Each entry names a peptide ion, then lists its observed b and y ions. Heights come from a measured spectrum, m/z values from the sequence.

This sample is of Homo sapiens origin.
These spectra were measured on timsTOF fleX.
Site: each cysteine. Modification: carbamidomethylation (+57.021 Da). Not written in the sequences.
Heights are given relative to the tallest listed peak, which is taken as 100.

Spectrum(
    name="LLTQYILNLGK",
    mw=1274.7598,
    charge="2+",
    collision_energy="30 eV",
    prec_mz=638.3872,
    peakList=[
    (431.261,74,"y4"),
    (456.282,25,"b4"),
    (544.345,67,"y5"),
    (619.345,71,"b5"),
    (657.429,100,"y6"),
    (732.429,23,"b6"),
    (820.493,95,"y7"),
    (845.513,48,"b7"),
    (948.551,81,"y8"),
    (959.556,54,"b8"),
    (1049.599,95,"y9"),
    (1072.640,40,"b9"),
    (1162.683,21,"y10")
]
)

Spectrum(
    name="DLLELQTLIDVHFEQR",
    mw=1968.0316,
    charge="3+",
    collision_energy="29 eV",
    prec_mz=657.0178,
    peakList=[
    (342.202,100,"b3"),
    (471.245,54,"b4"),
    (579.289,46,"y4"),
    (584.329,50,"b5"),
    (629.333,77,"y10++"),
    (693.362,61,"y11++"),
    (712.388,46,"b6"),
    (716.347,52,"y5"),
    (749.904,54,"y12++"),
    (814.426,61,"y13++"),
    (815.416,61,"y6"),
    (870.968,37,"y14++"),
    (930.443,32,"y7"),
    (1156.611,8,"y9")
]
)

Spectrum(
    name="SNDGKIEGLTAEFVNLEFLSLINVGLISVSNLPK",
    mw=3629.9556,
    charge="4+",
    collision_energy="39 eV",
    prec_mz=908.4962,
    peakList=[
    (558.325,38,"y5"),
    (615.310,61,"b6"),
    (731.365,97,"b14++"),
    (744.425,14,"y7"),
    (857.509,100,"y8"),
    (970.593,16,"y9"),
    (982.984,13,"b18++"),
    (1015.505,51,"b10"),
    (1027.615,48,"y10"),
    (1028.606,93,"y19++"),
    (1083.042,72,"b20++"),
    (1215.585,68,"b12")
]
)

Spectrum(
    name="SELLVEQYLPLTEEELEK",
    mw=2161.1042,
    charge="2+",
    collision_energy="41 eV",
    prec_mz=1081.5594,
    peakList=[
    (276.155,19,"y2"),
    (330.166,100,"b3"),
    (389.239,45,"y3"),
    (443.250,7,"b4"),
    (518.282,42,"y4"),
    (542.318,51,"b5"),
    (647.325,28,"y5"),
    (671.361,50,"b6"),
    (776.367,65,"y6"),
    (799.420,38,"b7"),
    (877.415,52,"y7"),
    (962.483,60,"b8"),
    (990.499,19,"y8"),
    (1075.567,44,"b9"),
    (1087.552,65,"y9"),
    (1200.636,51,"y10"),
    (1285.704,8,"b11"),
    (1363.699,30,"y11"),
    (1386.751,24,"b12"),
    (1491.758,19,"y12")
]
)

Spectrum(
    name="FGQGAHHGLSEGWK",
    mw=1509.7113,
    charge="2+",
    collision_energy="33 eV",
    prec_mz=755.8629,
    peakList=[
    (333.156,100,"b3"),
    (606.288,55,"y5"),
    (735.332,44,"b7"),
    (776.394,64,"y7"),
    (913.453,45,"y8"),
    (1121.512,13,"b11"),
    (1178.534,33,"b12"),
    (1178.570,30,"y11"),
    (1364.613,9,"b13")
]
)

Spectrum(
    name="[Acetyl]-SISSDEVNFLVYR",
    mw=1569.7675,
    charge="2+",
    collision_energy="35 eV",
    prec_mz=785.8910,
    peakList=[
    (243.134,100,"b2"),
    (330.166,40,"b3"),
    (338.182,44,"y2"),
    (417.198,64,"b4"),
    (437.251,87,"y3"),
    (532.225,55,"b5"),
    (550.335,71,"y4"),
    (661.268,35,"b6"),
    (697.403,47,"y5"),
    (760.336,25,"b7"),
    (811.446,52,"y6"),
    (874.379,55,"b8"),
    (910.515,96,"y7"),
    (1021.447,87,"b9"),
    (1039.557,75,"y8"),
    (1154.584,48,"y9"),
    (1233.600,10,"b11"),
    (1241.616,29,"y10"),
    (1328.648,54,"y11")
]
)

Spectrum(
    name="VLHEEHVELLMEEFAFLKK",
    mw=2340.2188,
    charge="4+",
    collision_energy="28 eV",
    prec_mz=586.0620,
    peakList=[
    (373.185,68,"b6++"),
    (388.292,44,"y3"),
    (535.360,21,"y4"),
    (543.783,98,"b9++"),
    (600.325,83,"b10++"),
    (606.397,29,"y5"),
    (608.304,68,"b5"),
    (665.845,77,"b11++"),
    (730.366,100,"b12++"),
    (745.363,97,"b6"),
    (753.466,46,"y6"),
    (794.887,10,"b13++"),
    (844.431,73,"b7"),
    (867.468,65,"y14++"),
    (868.422,75,"b14++"),
    (882.508,11,"y7"),
    (973.474,63,"b8"),
    (996.511,35,"y16++"),
    (1011.551,24,"y8"),
    (1086.558,45,"b9"),
    (1199.642,19,"b10")
]
)

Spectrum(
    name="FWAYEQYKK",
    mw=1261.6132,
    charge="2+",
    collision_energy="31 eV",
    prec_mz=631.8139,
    peakList=[
    (334.155,32,"b2"),
    (405.192,33,"b3"),
    (438.271,17,"y3"),
    (566.330,29,"y4"),
    (695.372,36,"y5"),
    (825.357,32,"b6"),
    (858.436,54,"y6"),
    (929.473,100,"y7"),
    (988.420,29,"b7"),
    (1115.552,12,"y8")
]
)

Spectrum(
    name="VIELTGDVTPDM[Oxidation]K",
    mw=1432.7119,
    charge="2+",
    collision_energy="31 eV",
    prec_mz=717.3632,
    peakList=[
    (342.202,100,"b3"),
    (455.286,65,"b4"),
    (506.228,33,"y4"),
    (821.371,11,"y7"),
    (878.392,62,"y8"),
    (979.440,84,"y9"),
    (1092.524,29,"y10"),
    (1221.567,13,"y11")
]
)

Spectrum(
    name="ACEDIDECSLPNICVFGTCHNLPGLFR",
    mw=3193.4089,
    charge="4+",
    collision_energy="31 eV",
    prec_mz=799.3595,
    peakList=[
    (476.145,100,"b4"),
    (557.285,75,"y9++"),
    (589.229,54,"b5"),
    (589.346,62,"y5"),
    (636.319,70,"y11++"),
    (704.256,44,"b6"),
    (709.854,63,"y12++"),
    (759.388,67,"y13++"),
    (833.298,52,"b7"),
    (839.403,80,"y14++"),
    (895.945,70,"y15++"),
    (952.967,70,"y16++"),
    (993.329,68,"b8"),
    (1001.493,75,"y17++"),
    (1058.035,80,"y18++"),
    (1080.361,67,"b9"),
    (1101.551,36,"y19++"),
    (1181.566,26,"y20++"),
    (1193.445,37,"b10"),
    (1214.610,70,"y10"),
    (1418.700,50,"y12")
]
)